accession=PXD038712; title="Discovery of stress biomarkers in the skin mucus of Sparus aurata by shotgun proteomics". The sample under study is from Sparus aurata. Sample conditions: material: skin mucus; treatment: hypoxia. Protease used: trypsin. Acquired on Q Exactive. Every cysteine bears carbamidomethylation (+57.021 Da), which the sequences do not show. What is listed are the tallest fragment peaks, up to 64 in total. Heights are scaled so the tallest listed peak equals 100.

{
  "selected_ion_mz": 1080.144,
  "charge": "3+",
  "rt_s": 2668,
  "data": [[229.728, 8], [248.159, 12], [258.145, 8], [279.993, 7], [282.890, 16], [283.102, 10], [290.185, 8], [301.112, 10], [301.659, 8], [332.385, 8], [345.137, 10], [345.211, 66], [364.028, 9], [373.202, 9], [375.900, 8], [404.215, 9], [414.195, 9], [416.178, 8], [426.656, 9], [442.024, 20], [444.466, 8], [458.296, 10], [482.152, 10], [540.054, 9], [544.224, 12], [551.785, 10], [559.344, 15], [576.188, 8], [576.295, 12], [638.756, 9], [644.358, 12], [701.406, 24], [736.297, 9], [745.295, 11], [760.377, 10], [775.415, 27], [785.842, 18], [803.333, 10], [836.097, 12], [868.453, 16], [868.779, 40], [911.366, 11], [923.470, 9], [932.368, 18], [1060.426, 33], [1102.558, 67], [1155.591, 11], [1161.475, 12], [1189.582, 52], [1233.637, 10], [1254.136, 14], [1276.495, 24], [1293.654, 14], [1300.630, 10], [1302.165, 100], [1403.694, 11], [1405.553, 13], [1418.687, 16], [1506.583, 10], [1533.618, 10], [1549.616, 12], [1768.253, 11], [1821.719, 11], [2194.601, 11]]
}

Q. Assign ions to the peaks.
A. 1102.558 y10, 345.211 y3, 1189.582 y11, 1060.426 b8, 775.415 y7, 1276.495 b10, 932.368 b7, 1418.687 y13, 559.344 y5, 1405.553 b11, 248.159 y2, 1161.475 b9, 544.224 internal PTETD, 745.295 b12-NH3++, 458.296 y4, 1300.630 y12-NH3, 345.137 internal QTD, 1506.583 b12, 551.785 y10++, 803.333 b6, 414.195 internal TQSP, 638.756 b10++, 416.178 internal ETAN

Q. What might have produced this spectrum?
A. MQREEEEQTDETANETQSPTETDTLPTK (high)

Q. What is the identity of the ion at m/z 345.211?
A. The signal at m/z 345.211 corresponds to y3, namely the last 3 residues (PTK), charge 1+.

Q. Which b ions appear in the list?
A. b6, b7, b8, b9, b10, b11 and b12.

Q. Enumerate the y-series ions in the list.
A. y2, y3, y4, y5, y7, y10, y11 and y13.